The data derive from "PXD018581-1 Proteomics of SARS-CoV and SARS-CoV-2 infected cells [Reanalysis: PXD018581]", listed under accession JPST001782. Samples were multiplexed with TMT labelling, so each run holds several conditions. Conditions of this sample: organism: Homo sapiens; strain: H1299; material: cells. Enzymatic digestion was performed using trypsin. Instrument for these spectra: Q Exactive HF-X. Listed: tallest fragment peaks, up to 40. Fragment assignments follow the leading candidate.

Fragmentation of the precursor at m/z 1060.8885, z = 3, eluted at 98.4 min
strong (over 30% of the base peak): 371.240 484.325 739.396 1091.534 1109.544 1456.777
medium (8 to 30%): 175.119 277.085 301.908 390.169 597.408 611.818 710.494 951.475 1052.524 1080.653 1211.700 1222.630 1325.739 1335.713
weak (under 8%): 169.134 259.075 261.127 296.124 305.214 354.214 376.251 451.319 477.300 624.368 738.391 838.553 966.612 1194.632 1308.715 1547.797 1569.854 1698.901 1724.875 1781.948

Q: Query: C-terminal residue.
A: R, arginine.

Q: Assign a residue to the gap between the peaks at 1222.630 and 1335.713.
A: The spacing comes out at 113.083. That corresponds to leucine or isoleucine (L/I), residue mass 113.084.

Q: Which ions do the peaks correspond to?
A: {"175.119": "y1 +R", "371.240": "y3 +PV", "484.325": "y4 +L", "597.408": "y5 +L", "710.494": "y6 +L", "838.553": "y7 +Q", "966.612": "y8 +Q", "1080.653": "y9 +N", "1211.700": "y10 +M", "1325.739": "y11 +N", "1456.777": "y12 +M", "1569.854": "y13 +I", "1698.901": "y14 +E", "376.251": "b1 +(tmtpro)-A", "477.300": "b2 +T", "624.368": "b3 +F", "739.396": "b4 +D", "951.475": "b6 +PD", "1052.524": "b7 +T", "1109.544": "b8 +G", "1222.630": "b9 +L", "1335.713": "b10 +L", "1724.875": "b13 +M(ox)EI", "354.214": "y3-NH3", "1308.715": "y11-NH3", "1781.948": "y15-CH4SO", "1091.534": "b8-H2O", "1547.797": "b12-CH4SO", "1194.632": "a9", "259.075": "int M(ox)E-H2O", "261.127": "int LM(ox)", "277.085": "int M(ox)E", "390.169": "int LM(ox)E", "305.214": "tag ion"}

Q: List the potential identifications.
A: (tmtpro)-ATFDPDTGLLM(ox)EIMNMNQQLLLPVR [firm]

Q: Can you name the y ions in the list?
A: y1, y3, y4, y5, y6, y7, y8, y9, y10, y11, y12, y13 and y14.